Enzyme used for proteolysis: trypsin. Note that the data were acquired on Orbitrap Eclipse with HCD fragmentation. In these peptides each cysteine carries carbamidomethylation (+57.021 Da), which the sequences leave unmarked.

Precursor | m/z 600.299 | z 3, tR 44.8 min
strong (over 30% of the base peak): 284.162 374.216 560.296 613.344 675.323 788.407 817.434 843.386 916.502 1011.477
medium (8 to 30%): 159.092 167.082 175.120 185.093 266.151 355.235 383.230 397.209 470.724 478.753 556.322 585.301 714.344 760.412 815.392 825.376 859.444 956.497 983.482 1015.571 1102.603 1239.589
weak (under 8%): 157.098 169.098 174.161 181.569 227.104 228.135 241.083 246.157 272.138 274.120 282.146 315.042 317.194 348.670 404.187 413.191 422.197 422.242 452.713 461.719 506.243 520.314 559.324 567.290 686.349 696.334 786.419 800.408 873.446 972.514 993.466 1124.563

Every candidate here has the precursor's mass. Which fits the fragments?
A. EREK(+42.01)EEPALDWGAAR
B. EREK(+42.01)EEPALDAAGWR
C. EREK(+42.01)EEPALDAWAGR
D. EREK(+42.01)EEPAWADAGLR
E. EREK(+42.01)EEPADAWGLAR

Candidate A: EREK(+42.01)EEPALDWGAAR. Totals of matched b and y ions: 19 for A, 16 for B, 16 for C, 13 for D and 13 for E.

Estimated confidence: 0.98
Matched peaks: immonium W 159.092, int(PA) 169.098, y1 175.120, int(EP) 227.104, y2 246.157, y5-NH3++ 272.138, y3 317.194, b5-H2O++ 348.670, y4 374.216, int(PALD) 397.209, b6-H2O++ 413.191, b6++ 422.197, b7-H2O++ 461.719, b7++ 470.724, y9++ 478.753, b8++ 506.243, y5 560.296, b4-H2O 567.290, b4 585.301, y6 675.323, a5 686.349, b5-H2O 696.334, b5 714.344, y7 788.407, a6 815.392, b6-H2O 825.376, b6 843.386, y8 859.444, y9 956.497, a8 983.482, b8-H2O 993.466, b8 1011.477, b9 1124.563, b10 1239.589